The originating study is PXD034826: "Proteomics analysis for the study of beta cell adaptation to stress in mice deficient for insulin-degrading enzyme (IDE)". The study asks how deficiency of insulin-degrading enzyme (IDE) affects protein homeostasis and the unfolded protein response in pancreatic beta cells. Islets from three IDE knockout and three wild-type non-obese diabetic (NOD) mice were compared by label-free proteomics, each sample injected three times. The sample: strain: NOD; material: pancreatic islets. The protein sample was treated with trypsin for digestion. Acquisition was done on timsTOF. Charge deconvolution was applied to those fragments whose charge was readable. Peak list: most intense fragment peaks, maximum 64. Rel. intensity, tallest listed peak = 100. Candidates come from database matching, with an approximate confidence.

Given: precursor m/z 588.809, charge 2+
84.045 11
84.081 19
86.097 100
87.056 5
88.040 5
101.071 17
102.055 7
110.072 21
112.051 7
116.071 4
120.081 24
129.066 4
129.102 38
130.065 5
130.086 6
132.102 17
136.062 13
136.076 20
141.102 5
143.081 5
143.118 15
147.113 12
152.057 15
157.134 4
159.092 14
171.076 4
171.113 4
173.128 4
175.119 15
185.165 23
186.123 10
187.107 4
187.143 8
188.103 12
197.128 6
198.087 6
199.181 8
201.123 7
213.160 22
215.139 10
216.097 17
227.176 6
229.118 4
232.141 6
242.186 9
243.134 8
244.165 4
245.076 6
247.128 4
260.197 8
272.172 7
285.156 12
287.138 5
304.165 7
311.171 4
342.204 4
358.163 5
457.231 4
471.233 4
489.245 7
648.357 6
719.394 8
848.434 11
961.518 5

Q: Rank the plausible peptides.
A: NTLEASVSDLK - 0.99

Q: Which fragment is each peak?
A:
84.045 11 E-H2O immonium
84.081 19 K-NH3 immonium
86.097 100 L/I immonium
87.056 5 a1
88.040 5 D immonium
101.071 17 ?
102.055 7 E immonium
110.072 21 ?
112.051 7 ?
116.071 4 ?
120.081 24 ?
129.066 4 ?
129.102 38 y1-H2O
130.065 5 ?
130.086 6 y1-NH3
132.102 17 ?
136.062 13 ?
136.076 20 ?
141.102 5 ?
143.081 5 ?
143.118 15 ?
147.113 12 y1
152.057 15 ?
157.134 4 ?
159.092 14 ?
171.076 4 ?
171.113 4 ?
173.128 4 ?
175.119 15 ?
185.165 23 ?
186.123 10 ?
187.107 4 ?
187.143 8 ?
188.103 12 a2
197.128 6 ?
198.087 6 b2-H2O
199.181 8 ?
201.123 7 ?
213.160 22 ?
215.139 10 ?
216.097 17 b2
227.176 6 ?
229.118 4 ?
232.141 6 ?
242.186 9 y2-H2O
243.134 8 ?
244.165 4 ?
245.076 6 ?
247.128 4 ?
260.197 8 y2
272.172 7 ?
285.156 12 ?
287.138 5 ?
304.165 7 ?
311.171 4 b3-H2O
342.204 4 ?
358.163 5 ?
457.231 4 ?
471.233 4 ?
489.245 7 ?
648.357 6 y6
719.394 8 y7
848.434 11 y8
961.518 5 y9

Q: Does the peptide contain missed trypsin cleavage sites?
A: None.

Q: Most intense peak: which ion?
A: At m/z 86.097: L/I immonium, corresponding to the immonium ion of leucine or isoleucine.

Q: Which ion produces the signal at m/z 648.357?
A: m/z: 648.357 | Ion: y6 | Description: the last 6 residues (SVSDLK), charge 1+

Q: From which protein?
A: Scaffold attachment factor B2 (Safb2, Q80YR5), residues 184 to 194; number of other genes with the same peptide: 1.